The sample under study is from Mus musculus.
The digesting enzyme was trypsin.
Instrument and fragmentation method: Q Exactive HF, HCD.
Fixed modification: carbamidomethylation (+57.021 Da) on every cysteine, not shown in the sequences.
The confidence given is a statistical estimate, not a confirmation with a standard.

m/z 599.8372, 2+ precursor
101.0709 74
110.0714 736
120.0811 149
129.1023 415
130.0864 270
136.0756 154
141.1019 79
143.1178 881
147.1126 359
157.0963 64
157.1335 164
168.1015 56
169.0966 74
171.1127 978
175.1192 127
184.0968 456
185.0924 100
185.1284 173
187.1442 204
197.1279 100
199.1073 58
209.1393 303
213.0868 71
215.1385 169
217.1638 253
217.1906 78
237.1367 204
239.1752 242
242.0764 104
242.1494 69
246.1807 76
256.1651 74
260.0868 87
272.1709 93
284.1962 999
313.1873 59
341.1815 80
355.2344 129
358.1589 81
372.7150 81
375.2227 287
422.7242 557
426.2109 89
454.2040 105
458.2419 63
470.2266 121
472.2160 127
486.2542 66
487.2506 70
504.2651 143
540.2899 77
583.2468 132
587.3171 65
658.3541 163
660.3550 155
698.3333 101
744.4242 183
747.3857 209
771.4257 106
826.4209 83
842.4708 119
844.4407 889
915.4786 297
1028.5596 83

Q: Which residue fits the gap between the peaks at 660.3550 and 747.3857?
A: They sit 87.0307 apart, and that matches serine (S) (residue mass 87.0320).

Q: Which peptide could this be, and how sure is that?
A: AVIAPSGVEK[Succinyl]K (0.99)

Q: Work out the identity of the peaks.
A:
ion	m/z
y1	147.1126
y2	375.2227
y3	504.2651
y5	660.3550
y6	747.3857
y7	844.4407
y7^2	422.7242
y8	915.4786
y8^2	458.2419
y9	1028.5596
b2	171.1127
b3	284.1962
b4	355.2344
y1-H2O	129.1023
y1-NH3	130.0864
y3-H2O	486.2542
a2	143.1178
int AP-CO	141.1019
int GV	157.0963
int IA-CO	157.1335
int AP	169.0966
int PS	185.0924
int IA	185.1284
int PSGV	341.1815
int EK[Succinyl]	358.1589
int PSGVE	470.2266
int PSGVEK[Succinyl]	698.3333